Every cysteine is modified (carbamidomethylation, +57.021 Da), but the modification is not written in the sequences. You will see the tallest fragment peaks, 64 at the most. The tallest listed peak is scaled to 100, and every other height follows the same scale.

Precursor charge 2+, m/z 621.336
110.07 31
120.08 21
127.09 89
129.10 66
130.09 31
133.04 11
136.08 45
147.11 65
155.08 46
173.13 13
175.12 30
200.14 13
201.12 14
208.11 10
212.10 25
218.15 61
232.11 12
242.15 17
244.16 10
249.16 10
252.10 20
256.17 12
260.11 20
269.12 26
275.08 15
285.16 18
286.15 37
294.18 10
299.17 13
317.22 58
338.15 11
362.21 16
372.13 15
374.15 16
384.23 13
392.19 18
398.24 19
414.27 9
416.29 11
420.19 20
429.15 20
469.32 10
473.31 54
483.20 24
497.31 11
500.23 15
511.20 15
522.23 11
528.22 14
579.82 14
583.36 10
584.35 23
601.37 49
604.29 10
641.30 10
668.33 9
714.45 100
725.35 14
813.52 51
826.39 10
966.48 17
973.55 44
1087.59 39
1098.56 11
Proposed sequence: GPNCVIQGVVAK (prob. 0.99)
Calculated monoisotopic mass: 1240.6598 Da; Explained intensity: 72%
Peak identities: 127.09 a2, 129.10 y1-H2O, 130.09 y1-NH3, 133.04 immonium C(cam), 147.11 y1, 155.08 b2, 200.14 y2-H2O, 201.12 y2-NH3, 212.10 int. PN, 218.15 y2, 232.11 int. CV-CO, 242.15 int. IQ, 252.10 b3-NH3, 256.17 int. GVV, 260.11 int. CV, 269.12 b3, 275.08 int. NC, 285.16 int. QGV, 299.17 int. IQG, 317.22 y3, 372.13 int. PNC, 374.15 int. NCV, 384.23 int. QGVV, 398.24 int. VIQG, 416.29 y4, 429.15 b4, 473.31 y5, 500.23 a5, 511.20 b5-NH3, 528.22 b5, 584.35 y6-NH3, 601.37 y6, 714.45 y7, 813.52 y8, 826.39 b8, 973.55 y9, 1087.59 y10

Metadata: Sampled organism(s): Mus musculus. Peptides were produced with trypsin as the protease. Acquired on Orbitrap Exploris 480 with HCD.